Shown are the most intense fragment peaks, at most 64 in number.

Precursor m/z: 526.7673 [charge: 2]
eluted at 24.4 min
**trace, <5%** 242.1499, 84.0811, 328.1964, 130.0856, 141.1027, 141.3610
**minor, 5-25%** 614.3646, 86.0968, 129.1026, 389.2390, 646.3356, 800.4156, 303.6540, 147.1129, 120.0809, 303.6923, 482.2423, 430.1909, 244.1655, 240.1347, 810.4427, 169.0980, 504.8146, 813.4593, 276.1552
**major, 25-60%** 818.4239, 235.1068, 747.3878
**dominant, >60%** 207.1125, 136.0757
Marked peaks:
mz,ion
84.0811,imm. K-NH3
86.0968,imm. L/I
129.1026,y1-H2O
130.0856,y1-NH3
136.0757,imm. Y
147.1129,y1
207.1125,a2
235.1068,b2
242.1499,internal QI
276.1552,y2
389.2390,y3
430.1909,internal ATEQ
482.2423,y8-H2O 2+
646.3356,y5
747.3878,y6
800.4156,y7-H2O
818.4239,y7
Likeliest peptide: AYATEQIEK (confidence 99%)
Modifications: none
Calculated mass: 1051.5186 Da
Matched intensity: 82%
Bonds covered: 6 of 8
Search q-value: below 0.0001
Measured neutral mass: 1051.520 Da

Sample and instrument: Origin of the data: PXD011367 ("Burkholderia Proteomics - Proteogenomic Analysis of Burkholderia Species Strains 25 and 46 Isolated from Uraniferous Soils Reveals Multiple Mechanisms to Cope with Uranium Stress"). The sample derives from Burkholderia sp. H5.7(2011). Experimental condition: strain: SRS-46; genome: SAMN08567954; material: cells; treatment: uranyl nitrate; dose: 1000 µM uranium; time: 1 day; medium: 4 M medium with 0.04% yeast extract. Proteolytic enzyme: trypsin. Instrument | Q Exactive.